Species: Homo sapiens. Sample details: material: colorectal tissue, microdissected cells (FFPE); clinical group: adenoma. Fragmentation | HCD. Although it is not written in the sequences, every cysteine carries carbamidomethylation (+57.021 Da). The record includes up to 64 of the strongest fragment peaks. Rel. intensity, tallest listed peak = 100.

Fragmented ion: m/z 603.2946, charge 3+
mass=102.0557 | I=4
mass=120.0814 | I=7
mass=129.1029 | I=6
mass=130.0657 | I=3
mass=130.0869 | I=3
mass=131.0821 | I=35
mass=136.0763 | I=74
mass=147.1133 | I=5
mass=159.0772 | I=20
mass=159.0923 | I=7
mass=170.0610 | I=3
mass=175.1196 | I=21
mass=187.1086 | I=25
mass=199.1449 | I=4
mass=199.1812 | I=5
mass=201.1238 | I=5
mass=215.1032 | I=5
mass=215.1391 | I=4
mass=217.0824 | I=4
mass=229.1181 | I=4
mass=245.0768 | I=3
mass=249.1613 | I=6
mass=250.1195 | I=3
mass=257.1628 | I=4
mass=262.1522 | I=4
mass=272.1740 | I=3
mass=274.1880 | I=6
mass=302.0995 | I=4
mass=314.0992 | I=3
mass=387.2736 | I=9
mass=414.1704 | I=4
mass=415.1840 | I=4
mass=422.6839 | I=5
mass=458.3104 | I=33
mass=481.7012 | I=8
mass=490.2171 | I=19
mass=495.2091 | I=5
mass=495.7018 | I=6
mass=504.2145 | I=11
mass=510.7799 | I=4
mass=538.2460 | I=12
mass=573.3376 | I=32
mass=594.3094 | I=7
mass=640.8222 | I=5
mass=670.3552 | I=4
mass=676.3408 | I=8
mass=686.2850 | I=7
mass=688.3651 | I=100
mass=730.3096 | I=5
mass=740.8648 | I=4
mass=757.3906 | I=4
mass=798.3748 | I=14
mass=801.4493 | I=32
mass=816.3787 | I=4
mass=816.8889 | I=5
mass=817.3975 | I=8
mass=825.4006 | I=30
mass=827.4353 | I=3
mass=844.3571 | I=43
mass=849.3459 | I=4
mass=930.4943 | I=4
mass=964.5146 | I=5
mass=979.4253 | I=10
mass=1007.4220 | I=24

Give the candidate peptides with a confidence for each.
#1 SAGGRDEGNYLDDALVR (0.99)

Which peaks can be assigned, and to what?
102.0557 Imm-E, 131.0821 a2, 136.0763 Imm-Y, 159.0772 b2, 175.1196 y1, 201.1238 int(LD-CO), 217.0824 int(DE-CO), 229.1181 int(LD), 245.0768 int(DE), 257.1628 y2-NH3, 274.1880 y2, 302.0995 int(DEG), 387.2736 y3, 414.1704 b9-NH3++, 415.1840 int(LDDA), 422.6839 b9++, 458.3104 y4, 495.2091 b10-H2O++, 495.7018 b10-NH3++, 504.2145 b10++, 573.3376 y5, 670.3552 y6-H2O, 688.3651 y6, 730.3096 b8, 801.4493 y7, 816.8889 y15-NH3++, 817.3975 y15-NH3++ 13C, 825.4006 y15++, 844.3571 b9, 964.5146 y8, 979.4253 a10, 1007.4220 b10

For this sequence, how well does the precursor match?
The calculated m/z is 603.2905, so the error is +6.8 ppm.

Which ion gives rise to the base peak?
Peak m/z 688.3651 -> y6: the last 6 residues (DDALVR), charge 1+.

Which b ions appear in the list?
b2, b8, b9 and b10.

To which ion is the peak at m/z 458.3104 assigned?
The peak at m/z 458.3104 is the ion y4, which here means the last 4 residues (ALVR), charge 1+.